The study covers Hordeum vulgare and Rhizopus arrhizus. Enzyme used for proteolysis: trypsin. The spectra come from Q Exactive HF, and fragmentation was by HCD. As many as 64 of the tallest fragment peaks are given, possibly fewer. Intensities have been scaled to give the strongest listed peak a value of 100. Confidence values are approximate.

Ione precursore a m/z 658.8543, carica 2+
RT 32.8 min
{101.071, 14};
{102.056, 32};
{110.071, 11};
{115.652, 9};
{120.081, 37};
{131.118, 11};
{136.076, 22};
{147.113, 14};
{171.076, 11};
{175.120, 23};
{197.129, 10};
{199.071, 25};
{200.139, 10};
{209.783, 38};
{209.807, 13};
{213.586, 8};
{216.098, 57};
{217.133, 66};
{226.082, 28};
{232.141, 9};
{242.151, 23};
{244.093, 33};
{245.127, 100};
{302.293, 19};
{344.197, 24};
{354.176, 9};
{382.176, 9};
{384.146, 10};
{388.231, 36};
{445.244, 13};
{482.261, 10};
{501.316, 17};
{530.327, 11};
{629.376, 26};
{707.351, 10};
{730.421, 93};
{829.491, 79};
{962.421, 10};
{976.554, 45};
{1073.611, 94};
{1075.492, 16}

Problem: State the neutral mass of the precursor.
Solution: Taking the proton mass 1.00728 off the m/z and then multiplying by 2 gives 1315.694 Da.

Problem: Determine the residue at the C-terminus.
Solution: R (arginine).

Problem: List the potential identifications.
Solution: NEPFVTQIGVGR (confidence 99%)

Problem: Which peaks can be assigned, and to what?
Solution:
y1 175.120
y2 232.141
y4 388.231
y5 501.316
y6 629.376
y7 730.421
y8 829.491
y9 976.554
y10 1073.611
b2 244.093
b2-H2O 226.082
a2 216.098
int PF-CO 217.133
int QI 242.151
int PF 245.127
int PFV 344.197
int PFVT 445.244
immonium Q 101.071
immonium E 102.056
immonium F 120.081